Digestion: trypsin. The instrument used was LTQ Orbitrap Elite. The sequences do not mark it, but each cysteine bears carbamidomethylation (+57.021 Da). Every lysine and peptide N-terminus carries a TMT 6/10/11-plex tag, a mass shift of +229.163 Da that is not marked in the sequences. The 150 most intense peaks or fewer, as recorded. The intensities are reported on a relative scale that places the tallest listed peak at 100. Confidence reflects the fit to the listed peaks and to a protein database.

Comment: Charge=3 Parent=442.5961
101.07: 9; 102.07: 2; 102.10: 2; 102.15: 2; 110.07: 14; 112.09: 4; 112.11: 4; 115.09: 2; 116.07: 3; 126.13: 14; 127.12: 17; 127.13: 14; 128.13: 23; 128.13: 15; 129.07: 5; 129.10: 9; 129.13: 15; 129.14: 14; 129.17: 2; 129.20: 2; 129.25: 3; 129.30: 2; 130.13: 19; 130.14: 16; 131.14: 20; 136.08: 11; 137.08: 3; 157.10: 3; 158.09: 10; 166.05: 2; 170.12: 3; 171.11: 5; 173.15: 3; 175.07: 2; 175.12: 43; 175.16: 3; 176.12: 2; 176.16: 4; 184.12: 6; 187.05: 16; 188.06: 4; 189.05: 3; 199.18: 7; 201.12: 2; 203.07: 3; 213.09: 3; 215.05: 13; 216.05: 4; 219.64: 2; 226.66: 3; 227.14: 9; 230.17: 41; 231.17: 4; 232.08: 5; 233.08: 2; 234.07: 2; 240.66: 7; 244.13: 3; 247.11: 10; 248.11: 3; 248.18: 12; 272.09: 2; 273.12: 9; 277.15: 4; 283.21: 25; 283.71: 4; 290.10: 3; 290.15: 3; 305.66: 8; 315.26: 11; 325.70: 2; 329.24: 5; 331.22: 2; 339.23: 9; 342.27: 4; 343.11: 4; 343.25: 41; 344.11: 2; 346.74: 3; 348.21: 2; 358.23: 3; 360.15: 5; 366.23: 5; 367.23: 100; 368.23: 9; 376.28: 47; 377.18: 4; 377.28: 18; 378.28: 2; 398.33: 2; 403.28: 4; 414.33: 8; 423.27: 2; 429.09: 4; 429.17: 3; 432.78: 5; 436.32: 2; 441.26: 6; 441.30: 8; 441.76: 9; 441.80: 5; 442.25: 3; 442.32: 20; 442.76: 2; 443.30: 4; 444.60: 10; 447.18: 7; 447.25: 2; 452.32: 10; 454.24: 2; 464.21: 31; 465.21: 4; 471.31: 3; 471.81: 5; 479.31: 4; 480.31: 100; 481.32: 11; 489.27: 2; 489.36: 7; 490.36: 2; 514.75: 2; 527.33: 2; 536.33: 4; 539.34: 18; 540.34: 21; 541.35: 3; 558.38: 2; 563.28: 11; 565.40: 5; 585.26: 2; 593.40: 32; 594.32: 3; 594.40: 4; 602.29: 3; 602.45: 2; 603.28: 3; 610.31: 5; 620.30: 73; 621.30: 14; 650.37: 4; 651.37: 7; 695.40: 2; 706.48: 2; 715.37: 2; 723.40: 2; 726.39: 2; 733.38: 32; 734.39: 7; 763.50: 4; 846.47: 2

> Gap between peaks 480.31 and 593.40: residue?
For a gap of 113.09, the match is leucine or isoleucine (L/I), with residue mass 113.08.

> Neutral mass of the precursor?
Subtract 1.00728 from the m/z and multiply the result by 3: 1324.766 Da.

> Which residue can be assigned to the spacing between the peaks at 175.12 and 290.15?
The match is aspartate (D): gap 115.03, residue mass 115.03.

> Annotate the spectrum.
175.12 = y1+, 290.15 = y2+, 377.18 = y3+, 464.21 = y4+, 563.28 = y5+, 620.30 = y6+, 733.38 = y7+, 846.47 = y8+, 367.23 = b1+, 184.12 = b1++, 480.31 = b2+, 240.66 = b2++, 593.40 = b3+, 706.48 = b4+, 763.50 = b5+, 158.09 = y1-NH3+, 273.12 = y2-NH3+, 360.15 = y3-NH3+, 447.18 = y4-NH3+, 602.29 = y6-H2O+, 603.28 = y6-NH3+, 715.37 = y7-H2O+, 339.23 = a1+, 452.32 = a2+, 565.40 = a3+, 129.10 = internal-GV-CO, 157.10 = internal-GV, 171.11 = internal-IG, 175.07 = internal-SS, 203.07 = internal-SD, 244.13 = internal-GVS, 272.09 = internal-SSD-H2O, 290.10 = internal-SSD, 110.07 = Imm-H, 112.09 = Imm-R-NH3, 230.17 = tag ion, 126.13 = reporter, 127.12 = reporter, 127.13 = reporter, 128.13 = reporter, 128.13 = reporter, 129.13 = reporter, 129.14 = reporter, 130.13 = reporter, 130.14 = reporter, 131.14 = reporter, 176.12 = y1+ M+1, 231.17 = tag ion M+1, 368.23 = b1+ M+1, 465.21 = y4+ M+1, 481.32 = b2+ M+1, 594.40 = b3+ M+1, 621.30 = y6+ M+1, 734.39 = y7+ M+1

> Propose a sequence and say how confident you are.
HLIIGVSSDR (99%)